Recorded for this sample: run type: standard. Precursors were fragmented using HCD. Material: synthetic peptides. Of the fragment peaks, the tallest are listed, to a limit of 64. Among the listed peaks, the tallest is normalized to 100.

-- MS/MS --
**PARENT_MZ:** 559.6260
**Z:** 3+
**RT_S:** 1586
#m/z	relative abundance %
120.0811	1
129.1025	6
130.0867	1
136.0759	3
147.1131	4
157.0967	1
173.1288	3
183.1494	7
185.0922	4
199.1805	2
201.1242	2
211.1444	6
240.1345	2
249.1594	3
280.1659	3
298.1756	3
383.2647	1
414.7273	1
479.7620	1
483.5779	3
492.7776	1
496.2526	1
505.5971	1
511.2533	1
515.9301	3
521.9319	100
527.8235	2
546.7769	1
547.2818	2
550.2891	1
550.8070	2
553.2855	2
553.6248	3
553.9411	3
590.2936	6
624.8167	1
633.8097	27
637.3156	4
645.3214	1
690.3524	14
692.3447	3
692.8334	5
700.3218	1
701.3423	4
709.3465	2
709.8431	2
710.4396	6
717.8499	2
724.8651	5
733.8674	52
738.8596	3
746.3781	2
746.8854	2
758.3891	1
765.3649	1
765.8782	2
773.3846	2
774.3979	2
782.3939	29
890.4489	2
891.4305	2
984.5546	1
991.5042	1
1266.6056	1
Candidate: LPSISSTTC[Carbamidomethyl]GRQLEK [confident]
PTMs: carbamidomethylation on C9
Elemental formula: C69H121N21O25S
Calculated monoisotopic mass: 1675.8563 Da
Mass error: -0.1 ppm
Residues whose order the peaks leave open: C9-E14
What each peak is: 129.1025 y1-H2O, 130.0867 y1-NH3, 147.1131 y1, 157.0967 internal-PS-CO, 173.1288 internal-SI-CO, 183.1494 a2, 185.0922 internal-PS, 201.1242 internal-SI, 211.1444 b2, 280.1659 b3-H2O, 298.1756 b3, 496.2526 y8 2+, 521.9319 y14 3+, 546.7769 y9 2+, 553.6248 prec-H2O 3+, 590.2936 y10 2+, 633.8097 y11 2+, 690.3524 y12 2+, 724.8651 y13-H2O 2+, 733.8674 y13 2+, 765.8782 b14 2+, 773.3846 y14-H2O 2+, 782.3939 y14 2+, 890.4489 y7, 991.5042 y8, 1266.6056 y11